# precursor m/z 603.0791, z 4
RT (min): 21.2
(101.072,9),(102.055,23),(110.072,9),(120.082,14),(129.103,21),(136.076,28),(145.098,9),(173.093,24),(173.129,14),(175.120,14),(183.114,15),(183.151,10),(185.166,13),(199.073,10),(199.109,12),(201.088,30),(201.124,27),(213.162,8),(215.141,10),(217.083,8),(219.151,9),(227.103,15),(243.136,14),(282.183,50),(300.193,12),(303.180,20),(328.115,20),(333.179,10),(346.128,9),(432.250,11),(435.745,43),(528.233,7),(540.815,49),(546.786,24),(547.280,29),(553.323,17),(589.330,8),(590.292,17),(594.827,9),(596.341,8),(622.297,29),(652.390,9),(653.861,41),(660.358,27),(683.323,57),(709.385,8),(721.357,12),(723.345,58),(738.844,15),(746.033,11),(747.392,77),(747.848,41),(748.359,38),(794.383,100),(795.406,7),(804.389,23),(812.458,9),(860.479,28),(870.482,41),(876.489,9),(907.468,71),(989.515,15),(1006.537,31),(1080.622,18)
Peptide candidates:
- VKDIIENYQPEPLPQDVQKR (90%)
Mods: none
Monoisotopic mass: 2408.2700 Da
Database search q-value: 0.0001
Explained peaks:
- 101.072: imm Q
- 102.055: imm E
- 136.076: imm Y
- 175.120: y1
- 435.745: y7++
- 540.815: y9++
- 653.861: y11++
- 709.385: y12-NH3++
- 812.458: b7
- 870.482: y7
- 1080.622: y9
Apparently also in the isolation window: VTVIATGFDQR, 2+, precursor 603.83. Ions: b2 201.124, b3 300.193, y2 303.180, y5 622.297, y6 723.345, y7 794.383, y8 907.468, y9 1006.537

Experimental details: The material is from Acididesulfobacillus acetoxydans. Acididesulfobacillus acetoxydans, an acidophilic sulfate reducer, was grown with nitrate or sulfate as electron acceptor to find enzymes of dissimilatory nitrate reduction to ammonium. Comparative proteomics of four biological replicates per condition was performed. The sample: strain: DSM 29876; material: cells; medium: anoxic basal medium with glycerol and yeast extract; time: mid-exponential phase; treatment: nitrate as electron acceptor (20 mM nitrate). Protease for the digest: trypsin. Fragmentation by HCD; spectra measured on Orbitrap Exploris 480.